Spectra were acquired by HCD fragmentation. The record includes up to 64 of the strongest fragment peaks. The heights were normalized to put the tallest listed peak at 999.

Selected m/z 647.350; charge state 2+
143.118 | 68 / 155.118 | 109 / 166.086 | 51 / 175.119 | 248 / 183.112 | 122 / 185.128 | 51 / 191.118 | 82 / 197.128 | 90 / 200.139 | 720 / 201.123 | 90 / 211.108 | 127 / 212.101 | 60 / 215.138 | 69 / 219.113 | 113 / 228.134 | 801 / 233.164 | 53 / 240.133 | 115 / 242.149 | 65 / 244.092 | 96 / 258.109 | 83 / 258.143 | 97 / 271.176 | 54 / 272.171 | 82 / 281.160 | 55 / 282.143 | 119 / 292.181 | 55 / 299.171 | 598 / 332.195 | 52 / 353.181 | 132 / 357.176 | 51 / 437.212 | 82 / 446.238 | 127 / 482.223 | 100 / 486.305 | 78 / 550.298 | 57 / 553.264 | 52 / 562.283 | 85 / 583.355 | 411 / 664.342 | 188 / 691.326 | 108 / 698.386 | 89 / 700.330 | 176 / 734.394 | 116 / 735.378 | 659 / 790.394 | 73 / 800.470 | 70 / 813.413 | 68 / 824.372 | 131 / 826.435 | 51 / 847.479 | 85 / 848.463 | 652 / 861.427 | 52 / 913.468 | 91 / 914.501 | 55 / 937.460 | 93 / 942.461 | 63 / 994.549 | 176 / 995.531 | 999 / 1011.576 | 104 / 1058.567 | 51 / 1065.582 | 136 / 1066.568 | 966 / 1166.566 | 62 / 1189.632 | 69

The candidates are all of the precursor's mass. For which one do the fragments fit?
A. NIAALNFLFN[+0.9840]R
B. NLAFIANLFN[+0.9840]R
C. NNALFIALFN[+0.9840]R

B, i.e. NLAFIANLFN[+0.9840]R. Matched b and y ion counts: 7 for A, 11 for B and 3 for C.

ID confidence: 0.99
Peak assignments: 995.53 -> y8; 1066.57 -> y9; 228.13 -> b2; 200.14 -> a2; 735.38 -> y6; 848.46 -> y7; 299.17 -> b3; 175.12 -> y1; 664.34 -> y5; 446.24 -> b4; 211.11 -> b2-NH3; 282.14 -> b3-NH3; 219.11 -> internal AF; 191.12 -> internal AF-CO; 437.21 -> y3; 550.30 -> y4; 281.16 -> b3-H2O; 271.18 -> a3; 332.20 -> internal LAF; 185.13 -> internal LA